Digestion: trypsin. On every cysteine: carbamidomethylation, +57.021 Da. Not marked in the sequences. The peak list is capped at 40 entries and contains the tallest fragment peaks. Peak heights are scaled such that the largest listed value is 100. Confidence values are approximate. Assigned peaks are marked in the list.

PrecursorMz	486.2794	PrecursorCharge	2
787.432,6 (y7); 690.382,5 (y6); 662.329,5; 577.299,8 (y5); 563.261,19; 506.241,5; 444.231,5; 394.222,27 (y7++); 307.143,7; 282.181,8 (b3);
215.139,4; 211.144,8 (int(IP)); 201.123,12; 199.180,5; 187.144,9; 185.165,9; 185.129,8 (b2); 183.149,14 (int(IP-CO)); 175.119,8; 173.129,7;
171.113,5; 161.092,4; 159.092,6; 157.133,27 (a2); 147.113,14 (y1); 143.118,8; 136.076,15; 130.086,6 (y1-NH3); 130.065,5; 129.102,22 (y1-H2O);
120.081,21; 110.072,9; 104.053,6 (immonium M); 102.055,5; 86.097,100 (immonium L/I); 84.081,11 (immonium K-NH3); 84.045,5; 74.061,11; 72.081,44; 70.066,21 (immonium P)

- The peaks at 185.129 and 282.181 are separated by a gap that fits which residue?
  The difference is 97.052, which corresponds to proline (P), residue mass 97.053.

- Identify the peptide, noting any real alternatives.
  AIPLADLMK
Reliability: 90%

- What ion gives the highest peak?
  The peak at m/z 86.097 belongs to immonium L/I, i.e. the immonium ion of leucine or isoleucine.

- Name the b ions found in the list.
  b2 and b3.

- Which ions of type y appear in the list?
  y1, y5, y6 and y7.